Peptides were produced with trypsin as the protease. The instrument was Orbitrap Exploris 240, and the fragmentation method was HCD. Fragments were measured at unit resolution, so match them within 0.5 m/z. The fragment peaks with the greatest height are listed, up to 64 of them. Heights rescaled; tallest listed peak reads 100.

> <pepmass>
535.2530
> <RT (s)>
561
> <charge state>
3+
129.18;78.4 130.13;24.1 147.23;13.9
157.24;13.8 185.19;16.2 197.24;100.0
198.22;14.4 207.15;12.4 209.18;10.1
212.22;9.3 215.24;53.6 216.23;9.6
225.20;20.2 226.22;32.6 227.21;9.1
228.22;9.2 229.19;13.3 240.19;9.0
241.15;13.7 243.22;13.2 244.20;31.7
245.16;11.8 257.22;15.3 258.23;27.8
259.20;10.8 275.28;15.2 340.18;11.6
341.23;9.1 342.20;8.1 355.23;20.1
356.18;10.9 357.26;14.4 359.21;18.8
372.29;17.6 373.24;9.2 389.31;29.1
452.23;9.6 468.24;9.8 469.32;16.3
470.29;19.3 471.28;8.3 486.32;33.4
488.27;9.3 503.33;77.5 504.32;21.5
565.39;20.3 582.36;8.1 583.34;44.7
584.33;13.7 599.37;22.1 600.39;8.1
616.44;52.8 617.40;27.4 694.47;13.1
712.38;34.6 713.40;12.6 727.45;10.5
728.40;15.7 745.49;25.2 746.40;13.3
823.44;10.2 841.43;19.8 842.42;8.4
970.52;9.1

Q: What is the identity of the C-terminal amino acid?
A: Lysine [K].

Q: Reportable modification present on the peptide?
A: No modifications to list.

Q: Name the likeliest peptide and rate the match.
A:
#1 EIDKDEEELNNQK	99%

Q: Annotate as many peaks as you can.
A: 129.18 (y1-H2O) | 147.23 (y1) | 215.24 (a2) | 225.20 (b2-H2O) | 243.22 (b2) | 257.22 (y2-H2O) | 258.23 (y2-NH3) | 275.28 (y2) | 372.29 (y3-NH3) | 389.31 (y3) | 469.32 (b4-NH3) | 486.32 (b4) | 503.33 (y4) | 504.32 (y4 M+1) | 583.34 (b5-H2O) | 599.37 (y5-NH3 or b10-H2O++) | 616.44 (y5) | 617.40 (y5 M+1) | 712.38 (b6-H2O) | 713.40 (b6-H2O M+1) | 745.49 (y6) | 746.40 (y6 M+1) | 841.43 (b7-H2O) | 842.42 (b7-H2O M+1) | 970.52 (b8-H2O)

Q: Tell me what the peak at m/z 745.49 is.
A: The m/z 745.49 peak is y6, meaning the last 6 residues (ELNNQK), charge 1+.

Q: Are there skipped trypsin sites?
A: It contains 1, located after K4.

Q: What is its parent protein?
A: ATP synthase subunit b (102654955, A0A7M7GTP4), residues 116 to 128.

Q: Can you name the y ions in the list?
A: y1, y2, y3, y4, y5 and y6.